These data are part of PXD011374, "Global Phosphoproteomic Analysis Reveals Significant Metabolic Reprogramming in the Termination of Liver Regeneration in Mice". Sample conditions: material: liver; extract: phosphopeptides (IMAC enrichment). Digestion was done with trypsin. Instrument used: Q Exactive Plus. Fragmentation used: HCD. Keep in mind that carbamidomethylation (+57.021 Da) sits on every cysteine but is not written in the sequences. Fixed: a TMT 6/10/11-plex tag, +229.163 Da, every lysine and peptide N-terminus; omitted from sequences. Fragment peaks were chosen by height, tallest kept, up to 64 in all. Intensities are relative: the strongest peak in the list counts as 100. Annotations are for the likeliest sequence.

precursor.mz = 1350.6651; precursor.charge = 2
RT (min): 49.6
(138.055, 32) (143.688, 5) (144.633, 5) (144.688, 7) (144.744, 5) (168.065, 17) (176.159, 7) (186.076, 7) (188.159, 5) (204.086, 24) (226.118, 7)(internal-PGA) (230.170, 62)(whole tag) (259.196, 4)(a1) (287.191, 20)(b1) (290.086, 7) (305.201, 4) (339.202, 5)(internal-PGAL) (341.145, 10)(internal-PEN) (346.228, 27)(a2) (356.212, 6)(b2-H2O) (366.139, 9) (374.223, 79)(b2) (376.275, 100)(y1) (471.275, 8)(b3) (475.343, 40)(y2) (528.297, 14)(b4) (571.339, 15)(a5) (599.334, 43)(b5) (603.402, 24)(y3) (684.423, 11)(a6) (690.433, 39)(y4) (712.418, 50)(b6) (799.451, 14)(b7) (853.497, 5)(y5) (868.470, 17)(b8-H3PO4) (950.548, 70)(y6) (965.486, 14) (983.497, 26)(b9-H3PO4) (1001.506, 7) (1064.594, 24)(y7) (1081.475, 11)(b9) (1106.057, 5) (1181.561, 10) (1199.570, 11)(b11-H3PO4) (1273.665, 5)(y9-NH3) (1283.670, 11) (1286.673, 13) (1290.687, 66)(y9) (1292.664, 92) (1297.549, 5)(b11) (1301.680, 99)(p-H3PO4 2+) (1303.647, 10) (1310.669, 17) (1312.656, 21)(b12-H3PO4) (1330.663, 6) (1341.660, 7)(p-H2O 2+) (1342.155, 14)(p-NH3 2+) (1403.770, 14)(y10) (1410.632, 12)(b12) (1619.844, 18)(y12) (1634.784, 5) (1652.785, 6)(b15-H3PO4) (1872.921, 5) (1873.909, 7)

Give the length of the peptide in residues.
Number of residues: 21.

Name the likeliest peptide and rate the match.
{"GSPGALSS[+79.9663]DSELPENPYSQVK": "good"}

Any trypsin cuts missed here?
The peptide contains none.

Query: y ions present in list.
y1, y2, y3, y4, y5, y6, y7, y9, y10 and y12.